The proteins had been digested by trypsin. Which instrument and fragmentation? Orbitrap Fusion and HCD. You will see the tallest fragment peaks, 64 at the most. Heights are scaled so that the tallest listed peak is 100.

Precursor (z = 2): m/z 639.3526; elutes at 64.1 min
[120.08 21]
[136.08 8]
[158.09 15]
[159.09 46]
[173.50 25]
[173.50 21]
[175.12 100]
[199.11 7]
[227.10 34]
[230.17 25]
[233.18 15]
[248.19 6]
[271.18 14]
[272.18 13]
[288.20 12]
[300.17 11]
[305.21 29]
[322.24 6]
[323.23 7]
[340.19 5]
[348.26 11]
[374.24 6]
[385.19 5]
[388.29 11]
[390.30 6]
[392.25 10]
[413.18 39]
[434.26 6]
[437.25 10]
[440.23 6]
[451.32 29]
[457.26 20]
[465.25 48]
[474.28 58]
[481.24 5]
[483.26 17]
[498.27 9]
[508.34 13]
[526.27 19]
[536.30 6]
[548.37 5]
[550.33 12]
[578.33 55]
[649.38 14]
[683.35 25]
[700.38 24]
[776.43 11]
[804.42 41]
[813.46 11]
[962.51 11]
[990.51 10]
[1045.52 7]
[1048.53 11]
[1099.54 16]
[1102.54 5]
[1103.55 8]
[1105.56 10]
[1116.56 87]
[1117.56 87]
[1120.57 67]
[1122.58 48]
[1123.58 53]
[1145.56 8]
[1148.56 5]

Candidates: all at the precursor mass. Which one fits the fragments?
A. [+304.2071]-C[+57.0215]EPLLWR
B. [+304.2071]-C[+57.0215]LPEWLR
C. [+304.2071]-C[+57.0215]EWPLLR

B

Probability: 95%
Peaks accounted for: 175.12 is y1 | 474.28 is y3 | 578.33 is b2 | 465.25 is b1 | 159.09 is imm. W | 804.42 is b4 | 413.18 is internal-PEW | 305.21 is tag ion | 683.35 is y5-NH3 | 700.38 is y5 | 457.26 is y3-NH3 | 526.27 is internal-LPEW | 158.09 is y1-NH3 | 271.18 is y2-NH3 | 550.33 is a2 | 288.20 is y2 | 962.51 is a5 | 813.46 is y6 | 776.43 is a4 | 437.25 is a1 | 990.51 is b5 | 340.19 is internal-LPE